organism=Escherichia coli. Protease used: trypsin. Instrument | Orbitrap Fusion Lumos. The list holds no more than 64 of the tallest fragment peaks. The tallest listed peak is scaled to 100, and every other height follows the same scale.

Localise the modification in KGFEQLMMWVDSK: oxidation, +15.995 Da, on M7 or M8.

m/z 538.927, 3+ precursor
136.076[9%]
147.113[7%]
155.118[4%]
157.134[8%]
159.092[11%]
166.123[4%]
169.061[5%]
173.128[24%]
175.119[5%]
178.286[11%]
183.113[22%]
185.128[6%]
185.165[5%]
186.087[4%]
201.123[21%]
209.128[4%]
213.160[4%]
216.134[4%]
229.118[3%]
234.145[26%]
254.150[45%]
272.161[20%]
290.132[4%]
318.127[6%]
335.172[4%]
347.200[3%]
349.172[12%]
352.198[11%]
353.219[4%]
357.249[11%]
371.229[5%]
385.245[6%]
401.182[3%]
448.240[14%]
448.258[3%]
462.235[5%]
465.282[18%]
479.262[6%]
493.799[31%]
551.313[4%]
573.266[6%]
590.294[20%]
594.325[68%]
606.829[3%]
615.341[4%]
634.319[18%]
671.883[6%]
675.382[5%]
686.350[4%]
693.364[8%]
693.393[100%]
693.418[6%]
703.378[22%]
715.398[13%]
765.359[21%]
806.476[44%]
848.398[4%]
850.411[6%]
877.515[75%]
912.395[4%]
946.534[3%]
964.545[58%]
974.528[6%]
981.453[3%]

Take y6 at 765.359 and b7 at 850.411: this evidence fits M7 and not M8. The peptide is KGFEQLM[+15.9949]MWVDSK; the site is M7.

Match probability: 99%
Peak labels:
* 234.145 = y2
* 703.378 = b6
* 765.359 = y6
* 590.294 = b5
* 634.319 = y5
* 448.240 = y4
* 349.172 = y3
* 159.092 = imm. W
* 147.113 = y1
* 850.411 = b7
* 573.266 = b5-NH3
* 462.235 = b4
* 675.382 = a6
* 686.350 = b6-NH3
* 912.395 = y7
* 216.134 = y2-H2O
* 848.398 = y7-CH4SO
* 981.453 = b8
* 401.182 = internal WVD